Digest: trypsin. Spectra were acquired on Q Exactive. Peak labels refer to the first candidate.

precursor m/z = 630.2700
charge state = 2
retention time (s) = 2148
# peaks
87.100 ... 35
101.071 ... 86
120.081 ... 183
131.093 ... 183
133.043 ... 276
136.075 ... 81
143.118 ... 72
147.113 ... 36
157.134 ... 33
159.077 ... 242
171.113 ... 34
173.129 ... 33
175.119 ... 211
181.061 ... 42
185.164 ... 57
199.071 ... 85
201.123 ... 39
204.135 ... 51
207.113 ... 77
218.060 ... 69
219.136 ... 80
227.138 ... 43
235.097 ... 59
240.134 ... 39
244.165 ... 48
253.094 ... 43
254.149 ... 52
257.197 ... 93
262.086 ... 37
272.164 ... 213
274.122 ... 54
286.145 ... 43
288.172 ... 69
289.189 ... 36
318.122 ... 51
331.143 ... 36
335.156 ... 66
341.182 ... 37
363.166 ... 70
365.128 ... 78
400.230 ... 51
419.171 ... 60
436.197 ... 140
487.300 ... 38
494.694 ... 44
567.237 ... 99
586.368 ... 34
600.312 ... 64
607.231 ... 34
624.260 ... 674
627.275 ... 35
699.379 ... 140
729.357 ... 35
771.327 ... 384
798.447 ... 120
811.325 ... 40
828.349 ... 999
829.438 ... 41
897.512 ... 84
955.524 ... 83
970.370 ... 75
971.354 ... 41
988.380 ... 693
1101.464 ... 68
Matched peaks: F immonium at 120.081, C(cam) immonium at 133.043, internal GL-28 at 143.118, b2 at 159.077, internal GL at 171.113, y1 at 175.119, internal C[Carbamidomethyl]G at 218.060, a3 at 244.165, b3-18 at 254.149, internal TC[Carbamidomethyl] at 262.086, b3 at 272.164, internal LC[Carbamidomethyl] at 274.122, y2-17 at 318.122, internal GLC[Carbamidomethyl] at 331.143, internal C[Carbamidomethyl]GF at 365.128, y3-17 at 419.171, y3 at 436.197, y8^2 at 494.694, y4 at 567.237, y5-17 at 607.231, y5 at 624.260, y6 at 771.327, y7-17 at 811.325, y7 at 828.349, y8-18 at 970.370, y8-17 at 971.354, y8 at 988.380, y9 at 1101.464
Peptide candidates:
* TGLC[Carbamidomethyl]GFGMTC[Carbamidomethyl]R | near certain, 99%
Modifications: carbamidomethylation on C4 and carbamidomethylation on C10; Molecular formula: C50H82N16O16S3; Theoretical neutral mass: 1258.5257 Da; Precursor mass error: -0.2 ppm; Cleavages seen: 8 of 10; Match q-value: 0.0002; Protein match: C3H1-type domain-containing protein (LOC112281296, A0A2K1KQG9); Precursor neutral mass: 1258.525 Da; Order taken from the database: T1-G2, T9-C10